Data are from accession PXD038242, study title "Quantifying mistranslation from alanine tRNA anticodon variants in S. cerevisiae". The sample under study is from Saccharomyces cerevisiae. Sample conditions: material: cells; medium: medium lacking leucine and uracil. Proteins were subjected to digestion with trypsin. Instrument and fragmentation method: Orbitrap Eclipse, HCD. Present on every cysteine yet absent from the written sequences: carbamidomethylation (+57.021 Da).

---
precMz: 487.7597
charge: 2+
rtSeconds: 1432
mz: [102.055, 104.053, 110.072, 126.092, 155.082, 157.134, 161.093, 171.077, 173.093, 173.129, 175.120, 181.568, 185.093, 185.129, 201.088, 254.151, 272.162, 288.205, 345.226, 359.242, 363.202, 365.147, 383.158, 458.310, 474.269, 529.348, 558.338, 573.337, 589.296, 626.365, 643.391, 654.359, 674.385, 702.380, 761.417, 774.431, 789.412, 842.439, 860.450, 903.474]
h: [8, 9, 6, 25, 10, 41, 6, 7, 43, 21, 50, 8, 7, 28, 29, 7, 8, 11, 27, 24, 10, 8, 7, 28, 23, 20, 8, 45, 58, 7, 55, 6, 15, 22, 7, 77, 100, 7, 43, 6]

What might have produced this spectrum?
AEMNK(+42.01)ALR - very high

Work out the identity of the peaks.
774.431 [y6]; 643.391 [y5]; 175.120 [y1]; 173.093 [a2]; 201.088 [b2]; 126.092 [imm(K(ac)-NH3)]; 359.242 [y3]; 529.348 [y4]; 288.205 [y2]; 104.053 [imm(M)]; 102.055 [imm(E)]; 626.365 [y5-NH3]; 903.474 [y7]

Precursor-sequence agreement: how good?
Using the theoretical m/z of 487.7580, one obtains an error of +3.4 ppm.